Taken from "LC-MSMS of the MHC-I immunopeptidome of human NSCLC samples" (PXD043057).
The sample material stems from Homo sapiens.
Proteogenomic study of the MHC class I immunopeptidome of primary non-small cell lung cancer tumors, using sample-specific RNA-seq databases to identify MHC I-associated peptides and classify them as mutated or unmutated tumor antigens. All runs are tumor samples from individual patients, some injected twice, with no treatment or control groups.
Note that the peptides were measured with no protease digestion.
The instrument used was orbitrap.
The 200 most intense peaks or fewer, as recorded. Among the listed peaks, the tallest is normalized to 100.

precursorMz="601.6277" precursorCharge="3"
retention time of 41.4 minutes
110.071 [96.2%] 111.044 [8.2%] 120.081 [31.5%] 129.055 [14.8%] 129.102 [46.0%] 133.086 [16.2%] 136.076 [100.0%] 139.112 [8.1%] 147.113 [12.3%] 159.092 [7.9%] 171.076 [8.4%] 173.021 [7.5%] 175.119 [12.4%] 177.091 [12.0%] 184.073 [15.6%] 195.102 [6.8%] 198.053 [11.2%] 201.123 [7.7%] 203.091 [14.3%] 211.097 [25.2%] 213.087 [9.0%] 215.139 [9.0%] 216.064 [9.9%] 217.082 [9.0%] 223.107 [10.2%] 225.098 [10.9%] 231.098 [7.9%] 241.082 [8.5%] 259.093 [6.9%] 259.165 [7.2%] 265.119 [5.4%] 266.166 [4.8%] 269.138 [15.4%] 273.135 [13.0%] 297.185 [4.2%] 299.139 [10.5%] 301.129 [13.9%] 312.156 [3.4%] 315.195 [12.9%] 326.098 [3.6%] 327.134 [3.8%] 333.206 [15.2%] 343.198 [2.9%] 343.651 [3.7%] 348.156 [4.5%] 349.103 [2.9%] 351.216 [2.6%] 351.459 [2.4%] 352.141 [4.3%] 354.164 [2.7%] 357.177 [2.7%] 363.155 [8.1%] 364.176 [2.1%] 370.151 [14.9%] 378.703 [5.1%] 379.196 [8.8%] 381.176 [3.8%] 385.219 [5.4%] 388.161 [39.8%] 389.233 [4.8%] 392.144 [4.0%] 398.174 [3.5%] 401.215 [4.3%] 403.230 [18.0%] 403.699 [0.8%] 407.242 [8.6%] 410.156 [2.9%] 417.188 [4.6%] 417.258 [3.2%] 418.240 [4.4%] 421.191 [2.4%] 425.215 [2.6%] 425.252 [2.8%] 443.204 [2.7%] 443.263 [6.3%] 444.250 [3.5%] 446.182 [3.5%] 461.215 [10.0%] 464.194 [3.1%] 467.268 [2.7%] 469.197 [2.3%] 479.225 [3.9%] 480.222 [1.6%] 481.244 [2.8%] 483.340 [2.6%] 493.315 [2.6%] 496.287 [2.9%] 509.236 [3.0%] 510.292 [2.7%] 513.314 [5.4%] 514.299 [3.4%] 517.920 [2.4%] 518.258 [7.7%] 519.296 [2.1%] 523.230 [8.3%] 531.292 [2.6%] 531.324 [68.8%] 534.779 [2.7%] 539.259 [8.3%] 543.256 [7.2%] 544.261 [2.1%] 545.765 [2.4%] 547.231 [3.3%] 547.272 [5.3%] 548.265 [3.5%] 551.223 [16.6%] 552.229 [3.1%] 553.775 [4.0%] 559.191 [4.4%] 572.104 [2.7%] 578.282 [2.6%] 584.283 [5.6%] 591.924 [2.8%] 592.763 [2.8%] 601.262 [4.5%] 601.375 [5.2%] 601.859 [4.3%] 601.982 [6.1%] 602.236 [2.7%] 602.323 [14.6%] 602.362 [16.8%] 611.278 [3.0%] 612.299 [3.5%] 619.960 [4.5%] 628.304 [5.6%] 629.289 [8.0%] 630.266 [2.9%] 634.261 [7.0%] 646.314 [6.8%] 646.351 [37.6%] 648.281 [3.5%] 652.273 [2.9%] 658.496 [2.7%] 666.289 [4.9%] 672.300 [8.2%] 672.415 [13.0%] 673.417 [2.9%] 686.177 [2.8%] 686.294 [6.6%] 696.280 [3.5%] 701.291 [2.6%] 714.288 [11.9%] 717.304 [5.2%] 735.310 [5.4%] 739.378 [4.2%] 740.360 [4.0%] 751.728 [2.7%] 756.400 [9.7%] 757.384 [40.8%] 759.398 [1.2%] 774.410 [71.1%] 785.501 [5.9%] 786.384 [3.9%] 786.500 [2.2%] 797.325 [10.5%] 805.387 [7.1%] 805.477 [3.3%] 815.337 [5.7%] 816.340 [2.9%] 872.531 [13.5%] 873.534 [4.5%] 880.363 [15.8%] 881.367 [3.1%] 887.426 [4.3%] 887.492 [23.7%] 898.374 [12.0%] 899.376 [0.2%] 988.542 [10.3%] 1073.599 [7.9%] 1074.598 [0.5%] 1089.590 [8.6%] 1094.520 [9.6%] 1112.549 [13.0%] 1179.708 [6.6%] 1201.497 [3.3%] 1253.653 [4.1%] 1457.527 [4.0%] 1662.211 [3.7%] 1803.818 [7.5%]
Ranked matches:
* YSHYYTTIQDLRDK: secure
PTMs: none; Theoretical neutral mass: 1801.8635 Da; Precursor mass error: -1.2 ppm; Share of listed intensity explained: 49%; Cleavages seen: 11 of 13; From protein: Keratin, type I cytoskeletal 19 (KRT19, P08727); Residues: 127-140; Species: Homo sapiens; Precursor neutral mass: 1801.861 Da; Stretches of unproven order: S2-H3, R12-D13
Fragment assignments: 110.07 imm(H), 129.10 y1-H2O, 136.08 imm(Y), 147.11 y1, 215.14 internal TI, 223.11 a2, 225.10 internal SH, 265.12 internal YT, 266.17 y4 2+, 273.14 internal HY-CO, 299.14 internal YY-CO, 301.13 internal HY, 327.13 internal YY, 343.20 internal TIQ, 357.18 internal IQD, 370.15 b3-H2O, 378.70 y6-H2O 2+, 379.20 y6-NH3 2+, 385.22 internal DLR, 388.16 b3, 401.22 y3-NH3, 418.24 y3, 444.25 y7 2+, 464.19 internal HYY, 513.31 y4-H2O, 514.30 y4-NH3, 523.23 a4, 531.32 y4, 547.27 y13 3+, 551.22 b4, 552.23 b4 iso1, 646.35 y5, 686.29 a5, 696.28 b5-H2O, 714.29 b5, 756.40 y6-H2O, 757.38 y6-NH3, 774.41 y6, 797.33 b6-H2O, 815.34 b6, 816.34 b6 iso1, 887.49 y7, 898.37 b7-H2O, 899.38 b7-H2O iso1, 988.54 y8, 1089.59 y9